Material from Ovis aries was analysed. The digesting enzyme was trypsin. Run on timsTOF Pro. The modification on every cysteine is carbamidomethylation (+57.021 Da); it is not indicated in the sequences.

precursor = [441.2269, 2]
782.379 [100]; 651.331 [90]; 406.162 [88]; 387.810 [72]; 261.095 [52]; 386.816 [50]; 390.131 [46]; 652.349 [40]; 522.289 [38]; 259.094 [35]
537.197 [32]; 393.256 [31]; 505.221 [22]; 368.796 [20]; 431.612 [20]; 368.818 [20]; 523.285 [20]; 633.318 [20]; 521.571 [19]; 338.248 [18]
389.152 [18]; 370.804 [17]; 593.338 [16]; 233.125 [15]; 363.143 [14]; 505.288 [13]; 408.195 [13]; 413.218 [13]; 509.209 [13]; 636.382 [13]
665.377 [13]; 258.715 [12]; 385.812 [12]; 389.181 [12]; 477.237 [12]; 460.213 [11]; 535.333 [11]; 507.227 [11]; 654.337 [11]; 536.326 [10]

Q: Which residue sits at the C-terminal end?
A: K, that is, lysine.

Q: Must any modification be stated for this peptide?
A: No modification to report.

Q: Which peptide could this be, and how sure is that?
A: VMEEFVK, probability 98%

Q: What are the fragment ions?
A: 393.256 is y_3, 522.289 is y_4, 651.331 is y_5, 782.379 is y_6, 633.318 is y_5-18, 390.131 is int MEE, 406.162 is int EEF

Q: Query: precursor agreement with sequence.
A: Taking 441.2255 as the calculated m/z, the error equals +3.2 ppm.

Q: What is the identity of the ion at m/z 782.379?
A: mz=782.379; ion=y_6; description=the last 6 residues (MEEFVK), charge 1+

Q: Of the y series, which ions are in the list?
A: y3, y4, y5 and y6.